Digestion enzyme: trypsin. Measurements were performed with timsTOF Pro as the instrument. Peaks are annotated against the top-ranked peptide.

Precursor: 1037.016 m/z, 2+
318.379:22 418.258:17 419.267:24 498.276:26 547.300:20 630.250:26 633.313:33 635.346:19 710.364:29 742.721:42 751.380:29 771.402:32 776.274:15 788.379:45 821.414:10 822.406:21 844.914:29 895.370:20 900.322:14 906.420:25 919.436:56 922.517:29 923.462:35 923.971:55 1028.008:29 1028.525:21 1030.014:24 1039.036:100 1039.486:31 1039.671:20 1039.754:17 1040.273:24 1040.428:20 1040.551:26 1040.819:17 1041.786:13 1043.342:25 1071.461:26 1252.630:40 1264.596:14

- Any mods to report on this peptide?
  No, nothing to report.

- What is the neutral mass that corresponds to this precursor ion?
  2072.017 Da [(m/z − 1.00728) × 2].

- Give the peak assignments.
  418.258: y4+
547.300: y5+
635.346: b6+
710.364: y6+
788.379: y14++
821.414: b8+
844.914: y15++
919.436: b17-H2O++
922.517: y8+
1028.008: precursor-H2O++
1028.525: precursor-NH3++
1252.630: y11+
1264.596: b12+

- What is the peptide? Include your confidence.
  #1 LDGVLHDASQDLVYETVAK	high, 99%